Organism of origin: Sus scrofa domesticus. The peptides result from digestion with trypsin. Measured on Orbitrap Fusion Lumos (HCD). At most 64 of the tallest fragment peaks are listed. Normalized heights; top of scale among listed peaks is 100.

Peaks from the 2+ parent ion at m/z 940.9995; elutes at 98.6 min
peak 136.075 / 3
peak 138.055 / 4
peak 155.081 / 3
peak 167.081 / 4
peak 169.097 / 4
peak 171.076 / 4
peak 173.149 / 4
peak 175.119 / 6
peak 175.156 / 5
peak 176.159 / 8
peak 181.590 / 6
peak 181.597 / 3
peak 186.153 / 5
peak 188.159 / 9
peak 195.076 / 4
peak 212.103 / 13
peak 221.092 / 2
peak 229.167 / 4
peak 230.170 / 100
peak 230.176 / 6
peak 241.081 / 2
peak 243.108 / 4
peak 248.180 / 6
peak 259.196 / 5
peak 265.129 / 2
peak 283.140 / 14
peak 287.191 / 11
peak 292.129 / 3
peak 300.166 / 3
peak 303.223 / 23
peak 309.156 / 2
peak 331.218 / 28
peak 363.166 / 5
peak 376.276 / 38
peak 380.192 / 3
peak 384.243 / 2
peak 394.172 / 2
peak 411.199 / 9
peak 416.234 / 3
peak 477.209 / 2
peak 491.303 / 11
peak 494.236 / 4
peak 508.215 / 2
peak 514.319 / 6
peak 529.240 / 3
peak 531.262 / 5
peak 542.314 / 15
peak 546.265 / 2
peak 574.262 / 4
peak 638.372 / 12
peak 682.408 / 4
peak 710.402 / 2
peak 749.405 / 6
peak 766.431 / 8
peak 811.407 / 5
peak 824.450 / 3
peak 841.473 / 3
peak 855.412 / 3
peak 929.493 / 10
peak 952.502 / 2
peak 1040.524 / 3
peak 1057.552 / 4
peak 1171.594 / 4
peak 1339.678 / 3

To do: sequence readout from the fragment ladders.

Precursor m/z 940.9995 at 2+ works out to 1879.984 Da neutral mass.

y series read C-terminus first; origin at water plus a proton (19.018):
y1 376.276: +357.258 = K(+229.16)
y2 491.303: +115.027 = D
y3 638.372: +147.069 = F
y4 766.431: +128.059 = Q
y5 929.493: +163.062 = Y
y6 1057.552: +128.059 = Q
y7 1171.594: +114.042 = N
y9 1339.678: +168.084 = a gap that could be A + P
From the last y ion to the intact peptide (MH+): 541.31 = unidentified residues

b fragments, read from the N-terminus, starting with one proton (1.007):
b1 331.218: +330.211 = T with the terminal +229.16
b3 542.314: +211.096 = a gap that could be N + P
b5 710.402: +168.088 = a gap that could be A + P
b6 824.450: +114.048 = N
b7 952.502: +128.052 = Q

Result: [+229.1629]-T[gap 211.096][gap 168.088]NQYQFDK[+229.1629], incomplete where a mass is shown.

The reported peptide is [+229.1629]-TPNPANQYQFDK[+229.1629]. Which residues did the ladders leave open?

The gap of 211.096 is PN, calculated 211.096.
The gap of 168.088 is PA, calculated 168.090.
Peptide mass: 1879.983 Da (calculated).

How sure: near certain, 99%
Identified fragments:
ion	m/z
y1 +K[+229.1629]	376.276
y2 +D	491.303
y3 +F	638.372
y4 +Q	766.431
y5 +Y	929.493
y6 +Q	1057.552
y7 +N	1171.594
y9 +PA	1339.678
b1 +[+229.1629]-T	331.218
b3 +PN	542.314
b5 +PA	710.402
b6 +N	824.450
b7 +Q	952.502
y4-NH3	749.405
y6-NH3	1040.524
a1	303.223
a3	514.319
a5	682.408
internal-NPA	283.140
internal-PNP	309.156
internal-PNPA	380.192
internal-PANQ	411.199
internal-ANQY	477.209
internal-PNPAN	494.236
internal-PANQY	574.262
imm(Y)	136.075
tag ion	230.170